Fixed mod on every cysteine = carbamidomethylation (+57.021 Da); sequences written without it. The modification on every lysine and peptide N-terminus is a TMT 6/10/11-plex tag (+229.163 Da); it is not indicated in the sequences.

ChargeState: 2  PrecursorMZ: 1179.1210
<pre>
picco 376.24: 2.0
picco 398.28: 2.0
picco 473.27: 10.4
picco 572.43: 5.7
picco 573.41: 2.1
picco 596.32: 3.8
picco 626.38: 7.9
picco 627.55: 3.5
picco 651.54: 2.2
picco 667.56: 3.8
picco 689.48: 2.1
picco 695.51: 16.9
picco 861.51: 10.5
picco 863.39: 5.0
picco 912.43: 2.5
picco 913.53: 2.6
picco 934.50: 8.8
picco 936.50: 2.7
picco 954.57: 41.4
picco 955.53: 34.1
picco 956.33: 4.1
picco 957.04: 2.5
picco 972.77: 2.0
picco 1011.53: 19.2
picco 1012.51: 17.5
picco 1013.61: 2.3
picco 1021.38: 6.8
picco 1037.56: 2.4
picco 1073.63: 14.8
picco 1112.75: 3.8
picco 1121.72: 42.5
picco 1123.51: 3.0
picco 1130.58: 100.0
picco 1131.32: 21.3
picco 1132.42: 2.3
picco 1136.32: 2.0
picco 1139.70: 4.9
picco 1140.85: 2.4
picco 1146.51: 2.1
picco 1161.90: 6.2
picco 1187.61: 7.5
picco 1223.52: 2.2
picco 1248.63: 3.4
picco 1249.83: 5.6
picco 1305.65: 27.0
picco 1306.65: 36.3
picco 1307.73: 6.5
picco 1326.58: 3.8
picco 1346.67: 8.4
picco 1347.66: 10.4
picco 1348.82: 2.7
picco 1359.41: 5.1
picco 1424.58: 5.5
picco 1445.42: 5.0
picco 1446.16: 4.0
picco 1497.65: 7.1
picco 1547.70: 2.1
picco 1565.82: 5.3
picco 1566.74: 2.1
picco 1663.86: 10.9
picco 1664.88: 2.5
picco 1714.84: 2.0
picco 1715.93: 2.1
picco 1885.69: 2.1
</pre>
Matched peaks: 376.24 y_1 +K, 572.43 y_3 +PV, 954.57 y_7, 1346.67 y_10 +PNT[+79.9663], 626.38 b_4, 912.43 b_7 +QSA, 1011.53 b_8 +V, 936.50 y_7-18, 1037.56 y_8-98, 1248.63 y_10-98, 1347.66 y_11-98, 1714.84 y_14-17, 1305.65 b_11-98, 1130.58 p-98(2+), 573.41 y_3 M+1, 627.55 b_4 M+1, 1348.82 y_11-98 M+1, 1715.93 y_14-17 M+1
Peptide: SPPDQSAVPNT[+79.9663]PPSTPVK
Certainty: probable, 85%
Close rivals: another sequence or form (outside chance, 15%)
Modified residues: phosphorylation on T11
Mass error: +8.2 ppm
Explained intensity: 41%
Protein match: Alpha-adducin (Add1, Q9QYC0)
Organism: Mus musculus
Precursor neutral mass: 2356.227 Da

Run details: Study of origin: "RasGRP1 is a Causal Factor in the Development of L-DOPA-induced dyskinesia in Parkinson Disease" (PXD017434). Species sampled: Mus musculus. Conditions of this sample: material: striatum; treatment: L-DOPA; extract: phosphopeptide enrichment (Fe-NTA). Protein cleavage by trypsin. Setup: Orbitrap Fusion, CID. Fragment tolerance: 0.5 m/z.